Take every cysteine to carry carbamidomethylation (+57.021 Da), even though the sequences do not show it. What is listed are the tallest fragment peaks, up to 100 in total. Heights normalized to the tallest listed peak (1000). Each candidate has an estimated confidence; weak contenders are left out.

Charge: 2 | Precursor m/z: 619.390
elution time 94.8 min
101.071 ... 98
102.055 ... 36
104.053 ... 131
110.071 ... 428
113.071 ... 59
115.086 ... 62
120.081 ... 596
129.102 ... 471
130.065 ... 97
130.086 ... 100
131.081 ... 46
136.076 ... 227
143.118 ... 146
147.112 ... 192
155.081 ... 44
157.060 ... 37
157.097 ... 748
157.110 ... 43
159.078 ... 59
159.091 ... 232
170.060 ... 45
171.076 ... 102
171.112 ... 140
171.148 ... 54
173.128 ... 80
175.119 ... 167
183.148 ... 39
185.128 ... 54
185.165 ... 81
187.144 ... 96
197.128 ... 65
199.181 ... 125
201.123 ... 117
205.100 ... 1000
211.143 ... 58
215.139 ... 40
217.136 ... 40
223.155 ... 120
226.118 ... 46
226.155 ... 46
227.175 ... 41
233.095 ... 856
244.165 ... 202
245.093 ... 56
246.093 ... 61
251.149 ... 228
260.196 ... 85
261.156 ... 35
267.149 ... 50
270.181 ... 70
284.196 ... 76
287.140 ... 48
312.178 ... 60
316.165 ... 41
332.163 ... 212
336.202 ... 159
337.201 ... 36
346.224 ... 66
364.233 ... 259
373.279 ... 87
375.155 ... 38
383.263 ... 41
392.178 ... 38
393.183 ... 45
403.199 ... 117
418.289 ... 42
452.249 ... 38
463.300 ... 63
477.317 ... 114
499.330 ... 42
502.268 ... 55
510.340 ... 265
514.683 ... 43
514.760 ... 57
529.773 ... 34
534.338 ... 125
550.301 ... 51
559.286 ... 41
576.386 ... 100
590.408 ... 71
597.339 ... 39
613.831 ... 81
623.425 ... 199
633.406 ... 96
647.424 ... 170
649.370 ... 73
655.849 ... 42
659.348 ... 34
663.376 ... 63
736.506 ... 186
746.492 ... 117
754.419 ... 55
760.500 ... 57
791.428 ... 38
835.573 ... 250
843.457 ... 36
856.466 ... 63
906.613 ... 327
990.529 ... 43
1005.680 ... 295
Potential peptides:
1) TMVAVILHLLK	0.99
Modifications: none
Formula: C58H104N14O13S
Calculated monoisotopic mass: 1236.7628 Da
Explained intensity: 47%
Cleavages seen: 9 of 10
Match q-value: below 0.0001
Observed mass: 1236.765 Da
Labelled peaks: 147.112 y1; 260.196 y2; 373.279 y3; 510.340 y4; 623.425 y5; 736.506 y6; 835.573 y7; 418.289 y7++; 906.613 y8; 1005.680 y9; 233.095 b2; 332.163 b3; 403.199 b4; 502.268 b5; 129.102 y1-H2O; 130.086 y1-NH3; 597.339 b6-H2O; 205.100 a2; 270.181 VAV internal; 284.196 AVI internal; 364.233 ILH internal; 383.263 VAVI internal; 463.300 VILH internal; 477.317 ILHL internal; 104.053 M immonium; 110.071 H immonium

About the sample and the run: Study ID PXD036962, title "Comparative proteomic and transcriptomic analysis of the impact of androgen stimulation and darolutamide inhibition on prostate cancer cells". In terms of species, the sample is from Homo sapiens. Recorded for this sample: strain: VCaP; material: prostate cancer cell line. Peptides were produced with trypsin as the protease. Mass spectrometer Q Exactive Plus, fragmentation HCD.